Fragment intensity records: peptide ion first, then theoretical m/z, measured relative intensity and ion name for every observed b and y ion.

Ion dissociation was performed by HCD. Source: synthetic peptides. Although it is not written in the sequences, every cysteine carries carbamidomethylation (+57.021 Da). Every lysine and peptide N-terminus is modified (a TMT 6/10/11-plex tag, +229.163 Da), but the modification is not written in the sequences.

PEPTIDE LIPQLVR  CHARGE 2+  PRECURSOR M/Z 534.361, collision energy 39
175.1190 99 y1
274.1874 5 y2
306.6950 2 y5^2
343.2543 78 b1
363.2371 5 y6^2
387.2714 4 y3
456.3383 100 b2
515.3300 2 y4
553.3911 2 b3
612.3828 64 y5
681.4497 49 b4
725.4669 24 y6
794.5338 27 b5
893.6022 11 b6

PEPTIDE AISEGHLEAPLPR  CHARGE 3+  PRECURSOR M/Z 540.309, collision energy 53
175.1190 30 y1
241.6579 1 y4^2
272.1717 34 y2
301.2073 100 b1
385.2558 4 y3
412.7268 9 b6^2
414.2914 58 b2
469.2689 1 b7^2
482.3085 22 y4
501.3234 48 b3
553.3456 24 y5
630.3660 49 b4
682.3882 10 y6
687.3875 65 b5
795.4723 6 y7
824.4464 2 b6

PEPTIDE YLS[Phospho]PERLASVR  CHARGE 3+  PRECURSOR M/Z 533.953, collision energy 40
175.1190 89 y1
351.2245 36 y6^2
361.2194 14 y3
393.2336 36 b1
432.2565 39 y4
464.2722 100 y8^2
506.3176 13 b2
545.3406 42 y5

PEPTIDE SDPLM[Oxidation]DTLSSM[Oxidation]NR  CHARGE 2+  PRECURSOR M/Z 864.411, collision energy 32
175.1190 6 y1
289.1619 2 y2
317.2022 8 b1
432.2292 100 b2
642.3660 6 b4
824.3931 12 y7
904.4283 6 b6
1005.4760 2 b7
1118.5601 2 b8
1296.5923 6 y11

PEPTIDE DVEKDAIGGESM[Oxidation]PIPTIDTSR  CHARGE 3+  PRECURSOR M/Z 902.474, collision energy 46
175.1190 40 y1
182.1030 1 y3^2
262.1510 12 y2
345.1971 59 b1
363.1987 81 y3
444.2656 16 b2
465.7867 6 b4^2
478.2256 11 y4
523.3001 100 b5^2
558.8187 32 b6^2
573.3082 21 b3
591.3097 8 y5
615.3607 13 b7^2
617.3108 3 y11^2
643.8715 10 b8^2
672.3822 17 b9^2
692.3574 5 y6
736.9035 17 b10^2
780.4195 10 b11^2
789.4101 30 y7
902.4942 3 y8
930.5660 3 b4
999.5469 12 y9
1045.5930 9 b5
1116.6301 3 b6
1229.7142 2 b7

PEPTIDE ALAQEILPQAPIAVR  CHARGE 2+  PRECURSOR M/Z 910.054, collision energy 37
175.1190 38 y1
274.1874 3 y2
301.2073 82 b1
345.2245 7 y3
414.2914 70 b2
458.3085 1 y4
485.3285 52 b3
539.3426 2 y10^2
555.3613 21 y5
613.3871 37 b4
626.3984 12 y6
742.4297 91 b5
754.4570 4 y7
851.5098 100 y8
855.5137 70 b6
964.5938 40 y9
968.5978 76 b7
1077.6779 32 y10
1193.7091 6 b9
1206.7205 27 y11
1264.7462 8 b10
1334.7791 23 y12
1405.8162 39 y13
1474.8831 1 b12
1518.9003 21 y14

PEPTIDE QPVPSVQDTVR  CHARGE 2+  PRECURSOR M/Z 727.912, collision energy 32
175.1190 11 y1
358.2288 86 b1
375.2350 23 y3
451.2405 3 y8^2
455.2816 6 b2
554.3500 29 b3
837.5032 6 b6
901.4738 29 y8
1080.5887 14 b8
1097.5950 100 y10
1280.7048 3 b10

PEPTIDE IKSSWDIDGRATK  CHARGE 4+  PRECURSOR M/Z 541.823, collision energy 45
343.2543 14 b1
350.7597 6 b2^2
352.7345 2 y4^2
376.2757 28 y1
381.2452 100 y5^2
394.2757 6 b3^2
437.7917 14 b4^2
438.7587 3 y6^2
477.3234 28 y2
495.3007 16 y7^2
530.8314 5 b5^2
548.3605 35 y3
588.3448 70 b6^2
644.8869 3 b7^2
645.8538 2 y9^2
689.3698 1 y10^2
702.4004 12 b8^2
730.9111 3 b9^2
732.8859 3 y11^2
761.4831 6 y5
989.5941 2 y7
1104.6211 2 y8
1175.6825 2 b6
1464.7644 1 y11

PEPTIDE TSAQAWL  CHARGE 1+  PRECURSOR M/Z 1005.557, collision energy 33
318.1812 3 y2
331.2179 20 b1
418.2499 27 b2
489.2870 39 b3
617.3456 100 b4
688.3827 87 b5
874.4620 32 b6

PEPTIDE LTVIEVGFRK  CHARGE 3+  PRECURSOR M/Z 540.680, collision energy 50
343.2543 52 b1
376.2757 58 y1
418.2712 12 y5^2
444.3019 100 b2
543.3704 84 b3
639.3926 5 y9^2
656.4544 29 b4
736.4667 5 y4
785.4970 24 b5
835.5352 5 y5
964.5778 7 y6
1077.6617 6 y7